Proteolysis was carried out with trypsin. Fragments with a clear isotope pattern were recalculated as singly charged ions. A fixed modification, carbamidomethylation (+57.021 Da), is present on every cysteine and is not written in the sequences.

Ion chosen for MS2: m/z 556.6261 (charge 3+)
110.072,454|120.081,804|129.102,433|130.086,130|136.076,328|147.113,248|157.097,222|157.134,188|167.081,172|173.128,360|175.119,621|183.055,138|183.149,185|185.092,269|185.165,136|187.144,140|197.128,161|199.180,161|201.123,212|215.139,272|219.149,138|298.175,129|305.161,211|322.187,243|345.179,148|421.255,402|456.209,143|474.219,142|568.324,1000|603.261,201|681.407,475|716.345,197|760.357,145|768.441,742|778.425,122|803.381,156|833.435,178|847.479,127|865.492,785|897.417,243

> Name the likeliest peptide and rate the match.
TDKEEISPSLFVFR
Conf.: secure, 99%
Alternatives: none in contention

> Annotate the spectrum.
ion	m/z
imm. F	120.08
int SP-CO	157.10
int SP-H2O	167.08
int IS-CO	173.13
y(1)	175.12
int SP	185.09
int IS	201.12
int ISP	298.18
y(2)-NH3	305.16
y(2)	322.19
b(3)	345.18
y(3)	421.26
b(4)-H2O	456.21
b(4)	474.22
y(4)	568.32
b(5)	603.26
y(5)	681.41
b(6)	716.35
y(6)	768.44
b(7)	803.38
y(7)-H2O	847.48
y(7)	865.49